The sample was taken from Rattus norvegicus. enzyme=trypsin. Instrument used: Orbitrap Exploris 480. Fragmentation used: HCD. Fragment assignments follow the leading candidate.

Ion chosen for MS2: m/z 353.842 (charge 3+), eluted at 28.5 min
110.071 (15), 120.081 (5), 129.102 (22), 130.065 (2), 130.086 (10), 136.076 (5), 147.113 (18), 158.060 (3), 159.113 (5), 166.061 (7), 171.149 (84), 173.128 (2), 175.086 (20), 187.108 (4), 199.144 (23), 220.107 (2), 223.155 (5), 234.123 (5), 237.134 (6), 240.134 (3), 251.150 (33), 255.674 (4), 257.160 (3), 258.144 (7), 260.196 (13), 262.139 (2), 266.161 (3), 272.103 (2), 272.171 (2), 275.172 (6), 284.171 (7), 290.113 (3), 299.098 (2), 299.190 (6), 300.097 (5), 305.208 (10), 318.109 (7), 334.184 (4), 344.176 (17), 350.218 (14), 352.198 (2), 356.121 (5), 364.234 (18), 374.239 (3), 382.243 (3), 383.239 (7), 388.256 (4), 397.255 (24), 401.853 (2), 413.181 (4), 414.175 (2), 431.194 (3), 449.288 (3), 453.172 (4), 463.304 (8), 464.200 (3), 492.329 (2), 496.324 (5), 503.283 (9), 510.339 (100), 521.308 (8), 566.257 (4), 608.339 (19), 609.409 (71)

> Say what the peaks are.
251.150 b2, 129.102 y1-H2O, 175.086 y3++, 147.113 y1, 110.071 Imm-H, 130.086 y1-NH3, 223.155 a2, 334.184 b3-H2O, 464.200 y4, 262.139 y2, 352.198 b3

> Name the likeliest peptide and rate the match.
* LHTIMDSDK - 0.99